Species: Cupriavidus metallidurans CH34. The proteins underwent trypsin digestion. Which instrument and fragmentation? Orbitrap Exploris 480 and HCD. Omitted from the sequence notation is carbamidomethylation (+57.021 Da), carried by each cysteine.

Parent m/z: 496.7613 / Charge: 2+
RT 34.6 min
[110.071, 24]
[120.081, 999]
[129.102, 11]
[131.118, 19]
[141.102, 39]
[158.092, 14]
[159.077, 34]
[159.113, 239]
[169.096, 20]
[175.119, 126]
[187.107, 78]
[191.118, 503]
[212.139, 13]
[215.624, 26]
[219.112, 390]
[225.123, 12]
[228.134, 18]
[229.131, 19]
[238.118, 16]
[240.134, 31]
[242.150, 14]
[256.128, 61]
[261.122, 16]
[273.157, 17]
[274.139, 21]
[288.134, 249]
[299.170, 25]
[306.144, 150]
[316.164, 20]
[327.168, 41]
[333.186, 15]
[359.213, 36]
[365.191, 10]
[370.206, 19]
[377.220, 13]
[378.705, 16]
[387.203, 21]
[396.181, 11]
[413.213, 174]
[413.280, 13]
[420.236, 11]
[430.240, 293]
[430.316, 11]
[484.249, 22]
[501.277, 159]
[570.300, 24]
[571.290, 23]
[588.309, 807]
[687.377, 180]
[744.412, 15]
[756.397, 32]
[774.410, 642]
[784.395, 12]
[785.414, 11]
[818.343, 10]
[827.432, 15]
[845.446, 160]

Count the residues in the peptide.
It has 10 residues.

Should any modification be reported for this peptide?
No reportable modification.

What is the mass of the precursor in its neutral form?
991.508 Da, calculated as (m/z − 1.00728) × 2.

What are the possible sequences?
1. FASVSAPSAR (confident, 99%)

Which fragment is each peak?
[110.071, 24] [?]
[120.081, 999] [imm(F)]
[129.102, 11] [?]
[131.118, 19] [?]
[141.102, 39] [internal AP-28]
[158.092, 14] [y1-17]
[159.077, 34] [internal AS]
[159.113, 239] [internal SV-28]
[169.096, 20] [internal AP]
[175.119, 126] [y1]
[187.107, 78] [internal SV]
[191.118, 503] [a2]
[212.139, 13] [?]
[215.624, 26] [?]
[219.112, 390] [b2]
[225.123, 12] [?]
[228.134, 18] [?]
[229.131, 19] [y2-17]
[238.118, 16] [internal SAP-18]
[240.134, 31] [?]
[242.150, 14] [?]
[256.128, 61] [internal SAP]
[261.122, 16] [?]
[273.157, 17] [?]
[274.139, 21] [internal SVS]
[288.134, 249] [b3-18]
[299.170, 25] [?]
[306.144, 150] [b3]
[316.164, 20] [y3-17]
[327.168, 41] [internal APSA]
[333.186, 15] [y3]
[359.213, 36] [?]
[365.191, 10] [?]
[370.206, 19] [?]
[377.220, 13] [?]
[378.705, 16] [y8-18^2+]
[387.203, 21] [b4-18]
[396.181, 11] [?]
[413.213, 174] [y4-17]
[413.280, 13] [?]
[420.236, 11] [?]
[430.240, 293] [y4]
[430.316, 11] [?]
[484.249, 22] [y5-17]
[501.277, 159] [y5]
[570.300, 24] [y6-18]
[571.290, 23] [?]
[588.309, 807] [y6]
[687.377, 180] [y7]
[744.412, 15] [?]
[756.397, 32] [y8-18]
[774.410, 642] [y8]
[784.395, 12] [?]
[785.414, 11] [?]
[818.343, 10] [?]
[827.432, 15] [y9-18]
[845.446, 160] [y9]

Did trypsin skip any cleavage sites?
Missed sites: 0.